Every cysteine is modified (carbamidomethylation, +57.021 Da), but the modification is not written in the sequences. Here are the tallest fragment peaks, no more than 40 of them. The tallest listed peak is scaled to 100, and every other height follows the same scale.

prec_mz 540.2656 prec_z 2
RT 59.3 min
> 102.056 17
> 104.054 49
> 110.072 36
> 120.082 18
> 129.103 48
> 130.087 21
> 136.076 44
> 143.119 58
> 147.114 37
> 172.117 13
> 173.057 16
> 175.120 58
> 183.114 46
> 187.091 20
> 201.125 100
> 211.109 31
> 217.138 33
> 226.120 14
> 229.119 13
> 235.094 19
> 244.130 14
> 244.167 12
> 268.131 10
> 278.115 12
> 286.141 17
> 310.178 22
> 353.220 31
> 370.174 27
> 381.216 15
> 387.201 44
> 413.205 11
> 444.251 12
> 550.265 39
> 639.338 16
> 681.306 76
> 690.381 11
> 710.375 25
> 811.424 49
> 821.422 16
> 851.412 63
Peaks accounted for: a1 102.056; Imm-M 104.054; Imm-Y 136.076; y1 175.120; a2 201.125; b2-H2O 211.109; b2 229.119; b3-H2O 268.131; b3 286.141; y3-NH3 370.174; b4-H2O 381.216; y3 387.201; y4 550.265; y5 681.306; y7 851.412
First choice: EVGIMYPDR - 99%
Calculated monoisotopic mass: 1078.5117 Da
Backbone bonds with an ion: 6 of 8
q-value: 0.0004
Protein: Translation factor GUF1, mitochondrial (GUF1, Q59P53)
Position in protein: 289-297
Species: Candida albicans
Measured neutral mass: 1078.517 Da

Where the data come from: Species: Candida albicans. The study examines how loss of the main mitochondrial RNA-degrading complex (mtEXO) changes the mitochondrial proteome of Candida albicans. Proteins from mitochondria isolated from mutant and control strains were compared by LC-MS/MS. The digestion used trypsin. Mass spectrometer LTQ Orbitrap Elite, fragmentation HCD.